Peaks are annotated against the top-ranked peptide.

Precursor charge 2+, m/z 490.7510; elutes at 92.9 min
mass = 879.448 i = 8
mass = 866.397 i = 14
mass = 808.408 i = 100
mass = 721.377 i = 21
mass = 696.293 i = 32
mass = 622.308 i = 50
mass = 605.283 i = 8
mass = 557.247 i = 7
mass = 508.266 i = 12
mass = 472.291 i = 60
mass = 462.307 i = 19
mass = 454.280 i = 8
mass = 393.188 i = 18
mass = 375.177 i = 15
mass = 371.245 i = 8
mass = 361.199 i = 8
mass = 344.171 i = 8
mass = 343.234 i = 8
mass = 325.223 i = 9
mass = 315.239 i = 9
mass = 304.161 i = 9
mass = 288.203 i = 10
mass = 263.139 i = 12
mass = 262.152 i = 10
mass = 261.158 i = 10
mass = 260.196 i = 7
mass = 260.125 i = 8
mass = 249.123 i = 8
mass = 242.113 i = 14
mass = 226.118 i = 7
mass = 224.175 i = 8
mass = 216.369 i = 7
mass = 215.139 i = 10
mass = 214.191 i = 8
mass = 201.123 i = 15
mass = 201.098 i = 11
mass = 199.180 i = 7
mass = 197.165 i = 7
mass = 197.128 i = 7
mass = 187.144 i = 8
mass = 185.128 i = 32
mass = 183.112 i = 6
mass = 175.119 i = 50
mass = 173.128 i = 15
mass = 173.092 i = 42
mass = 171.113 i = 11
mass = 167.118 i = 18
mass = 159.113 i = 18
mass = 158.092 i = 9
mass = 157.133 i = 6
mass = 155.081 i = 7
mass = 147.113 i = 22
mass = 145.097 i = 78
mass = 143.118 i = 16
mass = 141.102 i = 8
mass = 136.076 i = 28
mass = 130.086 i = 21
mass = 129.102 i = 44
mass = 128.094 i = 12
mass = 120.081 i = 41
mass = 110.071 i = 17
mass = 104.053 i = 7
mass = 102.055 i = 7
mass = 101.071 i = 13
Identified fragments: y1 = 175.12, y2 = 361.20, y3 = 508.27, y4 = 622.31, y5 = 721.38, y6 = 808.41, y7 = 879.45, b2 = 173.09, b3 = 260.13, y1-NH3 = 158.09, y2-NH3 = 344.17, y4-NH3 = 605.28, b2-H2O = 155.08, b3-H2O = 242.11, a2 = 145.10, immonium F = 120.08
Peptide candidates:
1. TASVNFWR (confidence 99%)
Mods: none
Elemental formula: C45H65N13O12
Error: -0.1 ppm
Explained intensity: 41%
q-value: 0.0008
Residues whose order the peaks leave open: none

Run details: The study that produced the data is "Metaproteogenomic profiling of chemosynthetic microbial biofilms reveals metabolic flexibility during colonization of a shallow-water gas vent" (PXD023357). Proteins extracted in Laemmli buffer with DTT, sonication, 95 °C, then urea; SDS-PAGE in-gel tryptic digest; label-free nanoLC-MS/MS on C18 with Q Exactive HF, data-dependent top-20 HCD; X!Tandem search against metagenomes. enzyme=trypsin.